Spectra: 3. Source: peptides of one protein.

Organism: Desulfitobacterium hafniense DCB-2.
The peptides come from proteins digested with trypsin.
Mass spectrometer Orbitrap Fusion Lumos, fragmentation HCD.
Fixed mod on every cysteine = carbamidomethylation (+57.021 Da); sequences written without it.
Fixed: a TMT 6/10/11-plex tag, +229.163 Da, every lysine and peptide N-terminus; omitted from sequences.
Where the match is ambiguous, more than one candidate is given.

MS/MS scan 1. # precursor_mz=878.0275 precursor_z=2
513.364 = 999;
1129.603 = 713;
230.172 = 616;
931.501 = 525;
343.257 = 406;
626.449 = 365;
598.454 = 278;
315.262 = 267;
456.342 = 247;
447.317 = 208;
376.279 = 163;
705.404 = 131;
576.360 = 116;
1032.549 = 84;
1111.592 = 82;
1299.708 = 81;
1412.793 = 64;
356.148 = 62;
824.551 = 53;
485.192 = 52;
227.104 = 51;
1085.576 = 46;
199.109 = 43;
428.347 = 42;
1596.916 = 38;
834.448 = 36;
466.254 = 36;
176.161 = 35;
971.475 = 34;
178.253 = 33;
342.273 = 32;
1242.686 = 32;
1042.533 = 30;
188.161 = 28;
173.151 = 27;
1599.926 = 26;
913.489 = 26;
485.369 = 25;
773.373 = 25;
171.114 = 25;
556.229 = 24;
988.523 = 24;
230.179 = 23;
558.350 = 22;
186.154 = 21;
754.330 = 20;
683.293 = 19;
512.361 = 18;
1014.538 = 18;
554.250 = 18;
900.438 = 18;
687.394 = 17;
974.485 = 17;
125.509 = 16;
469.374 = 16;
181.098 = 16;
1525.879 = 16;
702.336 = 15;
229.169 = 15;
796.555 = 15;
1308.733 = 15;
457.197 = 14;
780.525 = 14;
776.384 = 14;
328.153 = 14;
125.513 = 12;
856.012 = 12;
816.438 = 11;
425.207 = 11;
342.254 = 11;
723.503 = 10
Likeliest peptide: ILGIPTPEEEAK
Match confidence: secure
Assigned peaks:
171.114 → internal LG
181.098 → internal PT-H2O
199.109 → internal PT
227.104 → internal PE
230.172 → intact tag
315.262 → a1
328.153 → internal TPE
343.257 → b1
356.148 → internal PEE
376.279 → y1
425.207 → internal PTPE
428.347 → a2
447.317 → y2
456.342 → b2
457.197 → internal TPEE
466.254 → y6²⁺
485.192 → internal PEEE
485.369 → a3
513.364 → b3
554.250 → internal PTPEE
556.229 → internal PEEEA
558.350 → y3-H2O
576.360 → y3
598.454 → a4
626.449 → b4
683.293 → internal PTPEEE
687.394 → y4-H2O
705.404 → y4
723.503 → b5
796.555 → a6
816.438 → y5-H2O
824.551 → b6
834.448 → y5
913.489 → y6-H2O
931.501 → y6
1014.538 → y7-H2O
1032.549 → y7
1111.592 → y8-H2O
1129.603 → y8
1242.686 → y9
1299.708 → y10
1308.733 → b10
1412.793 → y11

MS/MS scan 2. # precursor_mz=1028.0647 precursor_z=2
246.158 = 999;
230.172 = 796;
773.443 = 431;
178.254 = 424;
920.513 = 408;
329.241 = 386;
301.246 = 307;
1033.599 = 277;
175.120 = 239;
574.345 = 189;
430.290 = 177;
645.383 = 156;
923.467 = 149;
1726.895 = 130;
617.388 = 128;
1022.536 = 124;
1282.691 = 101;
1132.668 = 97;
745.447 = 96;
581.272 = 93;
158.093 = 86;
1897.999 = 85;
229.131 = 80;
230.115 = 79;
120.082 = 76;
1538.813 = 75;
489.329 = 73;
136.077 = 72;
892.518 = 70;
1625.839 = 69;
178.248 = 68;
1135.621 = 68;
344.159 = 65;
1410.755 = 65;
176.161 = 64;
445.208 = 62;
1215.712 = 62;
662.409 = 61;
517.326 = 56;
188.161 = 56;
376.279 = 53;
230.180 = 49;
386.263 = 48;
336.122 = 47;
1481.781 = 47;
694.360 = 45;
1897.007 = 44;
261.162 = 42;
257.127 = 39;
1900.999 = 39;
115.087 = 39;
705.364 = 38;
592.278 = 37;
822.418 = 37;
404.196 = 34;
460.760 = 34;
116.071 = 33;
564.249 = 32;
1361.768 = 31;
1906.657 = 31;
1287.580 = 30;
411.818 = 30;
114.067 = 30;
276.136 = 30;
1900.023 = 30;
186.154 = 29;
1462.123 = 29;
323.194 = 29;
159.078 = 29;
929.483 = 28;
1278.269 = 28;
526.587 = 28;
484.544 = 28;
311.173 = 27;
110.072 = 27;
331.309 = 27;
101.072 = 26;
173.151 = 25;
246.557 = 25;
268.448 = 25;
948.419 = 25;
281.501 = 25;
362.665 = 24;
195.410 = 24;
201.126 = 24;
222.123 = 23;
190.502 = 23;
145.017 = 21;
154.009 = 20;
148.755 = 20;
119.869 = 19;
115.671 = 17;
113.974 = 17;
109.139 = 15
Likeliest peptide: VTSGAQFIVTQLGYDAR
Match confidence: secure
Assigned peaks:
101.072 → imm Q
120.082 → imm F
136.077 → imm Y
158.093 → y1-NH3
175.120 → y1
201.126 → internal VT
229.131 → y2-NH3
230.115 → internal TQ
230.172 → intact tag
246.158 → y2
257.127 → internal GAQ
261.162 → internal FI
276.136 → internal QF
301.246 → a1
329.241 → b1
336.122 → internal GYD
344.159 → y3-NH3
404.196 → internal GAQF
430.290 → b2
489.329 → a3
517.326 → b3
564.249 → y5-NH3
574.345 → b4
581.272 → y5
617.388 → a5
645.383 → b5
694.360 → y6
745.447 → a6
773.443 → b6
822.418 → y7
892.518 → a7
920.513 → b7
923.467 → y8
1022.536 → y9
1033.599 → b8
1132.668 → b9
1135.621 → y10
1215.712 → b10-H2O
1282.691 → y11
1361.768 → b11
1410.755 → y12
1481.781 → y13
1538.813 → y14
1625.839 → y15
1726.895 → y16

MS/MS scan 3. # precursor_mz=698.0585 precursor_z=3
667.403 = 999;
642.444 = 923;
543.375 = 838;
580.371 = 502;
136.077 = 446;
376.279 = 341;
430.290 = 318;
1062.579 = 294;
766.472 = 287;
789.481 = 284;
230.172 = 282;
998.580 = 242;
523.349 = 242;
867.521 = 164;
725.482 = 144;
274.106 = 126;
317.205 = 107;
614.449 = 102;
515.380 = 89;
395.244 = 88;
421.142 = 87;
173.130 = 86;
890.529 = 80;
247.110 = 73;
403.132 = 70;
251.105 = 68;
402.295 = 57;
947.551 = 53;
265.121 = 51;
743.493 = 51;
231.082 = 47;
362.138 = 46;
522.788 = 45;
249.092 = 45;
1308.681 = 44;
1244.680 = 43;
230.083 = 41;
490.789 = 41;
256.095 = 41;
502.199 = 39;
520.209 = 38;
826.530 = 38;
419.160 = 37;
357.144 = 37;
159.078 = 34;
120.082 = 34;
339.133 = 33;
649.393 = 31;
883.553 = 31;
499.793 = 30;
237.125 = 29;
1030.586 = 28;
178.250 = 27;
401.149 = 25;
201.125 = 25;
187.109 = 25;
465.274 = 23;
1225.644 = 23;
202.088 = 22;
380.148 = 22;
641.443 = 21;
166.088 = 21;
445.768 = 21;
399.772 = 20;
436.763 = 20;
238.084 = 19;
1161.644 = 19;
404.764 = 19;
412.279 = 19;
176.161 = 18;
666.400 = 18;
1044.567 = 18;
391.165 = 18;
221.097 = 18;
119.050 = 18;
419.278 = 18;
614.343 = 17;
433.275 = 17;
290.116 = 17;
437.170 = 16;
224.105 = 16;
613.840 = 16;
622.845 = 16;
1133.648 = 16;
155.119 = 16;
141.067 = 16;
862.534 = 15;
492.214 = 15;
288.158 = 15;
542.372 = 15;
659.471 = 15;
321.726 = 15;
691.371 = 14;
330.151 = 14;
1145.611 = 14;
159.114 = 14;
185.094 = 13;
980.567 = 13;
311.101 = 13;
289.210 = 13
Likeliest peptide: SLLVM[Oxidation]TGDYTVSGFK
Match confidence: secure
Assigned peaks:
120.082 → imm F
136.077 → imm Y
141.067 → internal TG-H2O
159.078 → internal TG
159.114 → internal VS-CO
173.130 → internal TV-CO
187.109 → internal VS
201.125 → internal TV
221.097 → internal M[Oxidation]T-CO
230.172 → intact tag
231.082 → internal M[Oxidation]T-H2O
237.125 → internal YT-CO
247.110 → internal YT-H2O
249.092 → internal M[Oxidation]T
256.095 → internal TGD-H2O
265.121 → internal YT
274.106 → internal TGD
288.158 → internal TVS
289.210 → a1
317.205 → b1
362.138 → internal DYT-H2O
376.279 → y1
380.148 → internal DYT
402.295 → a2
412.279 → b2-H2O
421.142 → internal M[Oxidation]TGD
430.290 → b2
437.170 → internal TGDY
515.380 → a3
523.349 → y2
543.375 → b3
580.371 → y3
614.449 → a4
642.444 → b4
649.393 → y4-H2O
667.403 → y4
725.482 → b5-CH4SO
766.472 → y5
789.481 → b5
826.530 → b6-CH4SO
862.534 → a6
867.521 → y6
883.553 → b7-CH4SO
890.529 → b6
947.551 → b7
998.580 → b8-CH4SO
1030.586 → y7
1044.567 → b8-H2O
1062.579 → b8
1145.611 → y8
1161.644 → b9-CH4SO
1225.644 → b9
1308.681 → b10-H2O

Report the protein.
Methylenetetrahydrofolate reductase (Dhaf_0077, B8FY41).

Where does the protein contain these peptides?
SLLVMTGDYTVSGFK (107-121), VTSGAQFIVTQLGYDAR (189-205), ILGIPTPEEEAK (504-515).

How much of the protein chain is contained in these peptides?
The peptides include 44 of the 523 residues of the protein (8%).